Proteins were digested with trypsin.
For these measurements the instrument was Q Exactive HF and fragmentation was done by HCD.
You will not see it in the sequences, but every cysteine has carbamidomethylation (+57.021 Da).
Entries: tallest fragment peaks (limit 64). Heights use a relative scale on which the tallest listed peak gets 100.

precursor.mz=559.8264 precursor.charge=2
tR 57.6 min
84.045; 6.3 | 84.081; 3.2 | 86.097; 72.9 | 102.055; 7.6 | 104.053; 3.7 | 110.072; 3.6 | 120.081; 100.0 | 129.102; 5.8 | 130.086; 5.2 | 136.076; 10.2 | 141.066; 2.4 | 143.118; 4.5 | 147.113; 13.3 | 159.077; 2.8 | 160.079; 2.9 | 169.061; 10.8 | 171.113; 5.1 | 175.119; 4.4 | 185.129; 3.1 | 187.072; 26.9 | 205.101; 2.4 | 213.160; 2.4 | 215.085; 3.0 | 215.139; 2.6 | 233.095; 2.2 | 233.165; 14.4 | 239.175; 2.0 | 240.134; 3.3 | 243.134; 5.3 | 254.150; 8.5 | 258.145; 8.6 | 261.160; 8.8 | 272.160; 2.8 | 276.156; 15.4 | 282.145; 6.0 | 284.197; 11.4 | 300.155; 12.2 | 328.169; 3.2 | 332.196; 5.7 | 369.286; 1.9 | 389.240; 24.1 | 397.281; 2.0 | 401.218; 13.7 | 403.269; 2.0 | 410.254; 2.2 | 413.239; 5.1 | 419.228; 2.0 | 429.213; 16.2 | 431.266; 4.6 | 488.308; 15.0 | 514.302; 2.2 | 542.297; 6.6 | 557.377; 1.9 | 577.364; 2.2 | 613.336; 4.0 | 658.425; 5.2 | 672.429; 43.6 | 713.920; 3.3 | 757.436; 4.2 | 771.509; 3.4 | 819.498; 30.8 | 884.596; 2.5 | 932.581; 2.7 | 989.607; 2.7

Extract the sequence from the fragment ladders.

The precursor's neutral mass is 1117.638 Da, given m/z 559.8264 and charge 2+.

The y series is read from the C-terminus and starts from water plus a proton (19.018):
y1 147.113: +128.095 = K
y2 276.156: +129.043 = E
y3 389.240: +113.084 = L/I
y4 488.308: +99.068 = V
y6 672.429: +184.121 = maybe A + L/I; order not shown
y7 819.498: +147.069 = F
y8 932.581: +113.083 = L/I
y9 989.607: +57.026 = G
Subtracting the last y ion from MH+: 129.04 = E

Start at 1.007 (a proton) and follow the b series from the N-terminus:
b(n) 187.072: +186.065 = maybe W, or A + D, or E + G; order not shown
b(n) 300.155: +113.083 = L/I

So far the sequence reads EGLF[184.121]VLEK, with masses in place of the unread parts. Mass does not tell L from I, so L stands for either.

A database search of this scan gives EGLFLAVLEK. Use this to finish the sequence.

184.121 = LA (calculated 184.121)
Whole peptide: calculated 1117.638 Da, measured 1117.638.

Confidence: almost certain
Ion assignments: 120.081 -> imm(F), 86.097 -> imm(L/I), 672.429 -> y6, 819.498 -> y7, 187.072 -> b2, 389.240 -> y3, 429.213 -> b4-18, 276.156 -> y2, 488.308 -> y4, 233.165 -> internal-LF-28, 147.113 -> y1, 300.155 -> b3, 284.197 -> internal-LAV, 169.061 -> b2-18, 261.160 -> internal-LF, 258.145 -> y2-18, 102.055 -> a1, 542.297 -> b5-18, 84.045 -> imm(E-18), 282.145 -> b3-18, 129.102 -> y1-18, 332.196 -> internal-FLA, 243.134 -> internal-LE, 130.086 -> y1-17, 171.113 -> internal-GL, 413.239 -> internal-AVLE, 431.266 -> internal-GLFL, 143.118 -> internal-GL-28, 613.336 -> b6-18, 84.081 -> imm(K-17), 185.129 -> internal-LA, 159.077 -> a2, 272.160 -> a3, 932.581 -> y8, 989.607 -> y9, 215.139 -> internal-LE-28, 213.160 -> internal-VL, 410.254 -> y7^2, 397.281 -> internal-LAVL